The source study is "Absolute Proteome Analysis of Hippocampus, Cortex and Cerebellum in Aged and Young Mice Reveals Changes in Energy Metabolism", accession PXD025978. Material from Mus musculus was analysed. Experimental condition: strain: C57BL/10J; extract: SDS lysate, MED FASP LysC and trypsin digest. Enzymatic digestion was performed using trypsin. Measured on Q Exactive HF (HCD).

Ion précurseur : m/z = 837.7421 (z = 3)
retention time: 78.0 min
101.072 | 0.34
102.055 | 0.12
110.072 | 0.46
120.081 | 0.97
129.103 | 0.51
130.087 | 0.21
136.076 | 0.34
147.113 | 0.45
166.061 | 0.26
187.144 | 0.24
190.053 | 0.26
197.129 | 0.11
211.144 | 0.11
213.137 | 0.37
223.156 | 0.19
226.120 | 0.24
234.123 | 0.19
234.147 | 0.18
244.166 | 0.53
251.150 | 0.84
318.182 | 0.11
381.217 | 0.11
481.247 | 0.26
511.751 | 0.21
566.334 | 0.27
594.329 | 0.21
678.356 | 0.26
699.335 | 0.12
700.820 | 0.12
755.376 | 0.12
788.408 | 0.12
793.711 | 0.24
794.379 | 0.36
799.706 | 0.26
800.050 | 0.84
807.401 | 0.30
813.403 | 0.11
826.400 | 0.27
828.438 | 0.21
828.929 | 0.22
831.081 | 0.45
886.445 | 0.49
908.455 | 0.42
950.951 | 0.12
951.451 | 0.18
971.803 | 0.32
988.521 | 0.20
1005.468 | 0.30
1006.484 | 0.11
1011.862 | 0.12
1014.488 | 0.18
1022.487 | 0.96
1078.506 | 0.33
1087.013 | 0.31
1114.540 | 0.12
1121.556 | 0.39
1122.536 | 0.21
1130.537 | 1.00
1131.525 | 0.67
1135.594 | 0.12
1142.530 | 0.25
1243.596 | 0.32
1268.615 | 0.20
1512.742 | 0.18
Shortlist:
1. LPQQGSFQIDEFVNTENSSSRK (prob. 0.99)
Modifications: none | Elemental formula: C107H167N31O39 | Cleavages seen: 13 of 21 | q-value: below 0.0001 | Measured neutral mass: 2510.204 Da | Order not shown by the fragments: Q4-S6, F7-Q8, I9-D10, N17-R21
Matched peaks: 101.07 = imm Q | 102.06 = imm E | 120.08 = imm F | 129.10 = y1-H2O+ | 130.09 = y1-NH3+ | 147.11 = y1+ | 211.14 = b2+ | 511.75 = y9++ | 678.36 = y6+ | 699.34 = y12++ | 800.05 = y21+++ | 807.40 = y7+ | 813.40 = y14++ | 886.45 = b8+ | 908.46 = y8+ | 950.95 = y16++ | 951.45 = y16++ isotope | 1005.47 = y9-NH3+ | 1014.49 = y18-NH3++ | 1022.49 = y9+ | 1078.51 = y19-NH3++ | 1087.01 = y19++ | 1114.54 = b10+ | 1121.56 = y10+ | 1142.53 = y20-NH3++ | 1243.60 = b11+ | 1268.62 = y11+